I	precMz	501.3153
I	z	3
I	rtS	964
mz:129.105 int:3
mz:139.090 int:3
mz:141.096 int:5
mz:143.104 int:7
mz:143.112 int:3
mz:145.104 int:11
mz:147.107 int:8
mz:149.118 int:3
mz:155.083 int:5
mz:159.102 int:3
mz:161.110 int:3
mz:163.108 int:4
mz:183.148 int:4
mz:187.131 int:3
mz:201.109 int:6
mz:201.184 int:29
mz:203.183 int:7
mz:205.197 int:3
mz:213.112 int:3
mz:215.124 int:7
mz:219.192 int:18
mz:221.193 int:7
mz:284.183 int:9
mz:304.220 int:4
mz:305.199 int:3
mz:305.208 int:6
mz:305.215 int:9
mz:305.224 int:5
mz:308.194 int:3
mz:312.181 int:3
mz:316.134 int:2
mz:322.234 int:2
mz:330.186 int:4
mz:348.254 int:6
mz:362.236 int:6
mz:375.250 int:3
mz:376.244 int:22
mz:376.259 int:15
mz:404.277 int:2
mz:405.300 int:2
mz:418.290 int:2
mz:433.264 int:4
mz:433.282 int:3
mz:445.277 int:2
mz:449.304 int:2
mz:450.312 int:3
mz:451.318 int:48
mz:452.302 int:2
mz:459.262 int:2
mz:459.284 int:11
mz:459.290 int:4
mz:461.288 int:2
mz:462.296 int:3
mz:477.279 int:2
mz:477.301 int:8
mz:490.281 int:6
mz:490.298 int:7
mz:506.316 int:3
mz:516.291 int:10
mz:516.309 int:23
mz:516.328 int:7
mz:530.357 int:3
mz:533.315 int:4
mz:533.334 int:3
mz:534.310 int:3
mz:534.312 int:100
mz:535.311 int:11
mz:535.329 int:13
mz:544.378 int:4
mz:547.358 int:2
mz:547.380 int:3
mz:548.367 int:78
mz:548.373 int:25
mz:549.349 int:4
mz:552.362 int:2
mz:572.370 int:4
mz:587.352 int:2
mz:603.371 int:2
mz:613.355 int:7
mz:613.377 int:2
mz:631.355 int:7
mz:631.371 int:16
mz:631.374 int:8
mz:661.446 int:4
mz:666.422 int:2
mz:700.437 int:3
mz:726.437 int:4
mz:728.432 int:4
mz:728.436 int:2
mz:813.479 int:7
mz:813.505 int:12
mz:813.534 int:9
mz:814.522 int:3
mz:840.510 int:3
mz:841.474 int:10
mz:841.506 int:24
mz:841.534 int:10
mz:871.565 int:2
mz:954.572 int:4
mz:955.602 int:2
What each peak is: 308.194: int. PPI, 348.254: a1, 376.244: b1, 449.304: a2, 451.318: y1, 459.284: b2-H2O, 477.301: b2, 506.316: a3, 516.309: b3-H2O, 530.357: y2-H2O, 534.312: b3, 535.311: b3 M+1, 548.373: y2, 613.355: b4-H2O, 631.371: b4, 661.446: y3, 728.432: b5, 841.506: b6
Call: [iTRAQ8plex]-ATGPPILPK[iTRAQ8plex] (0.99)
Mods: an iTRAQ 8-plex tag on the N-terminus and an iTRAQ 8-plex tag on K9
Molecular formula: C56[13C]14H120N16[15N]2O17
Theoretical neutral mass: 1500.9489 Da
Error: -16.5 ppm
Bonds covered: 8 of 8
Precursor neutral mass: 1500.924 Da
Order taken from the database: none

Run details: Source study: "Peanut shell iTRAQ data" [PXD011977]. Sample organism: Arachis hypogaea. Sample details: run type: fraction series; material: shell; extract: high-pH reversed-phase peptide fraction; itraq channels: mixed treatment conditions. Protease used: trypsin. The instrument in this experiment was TripleTOF 5600.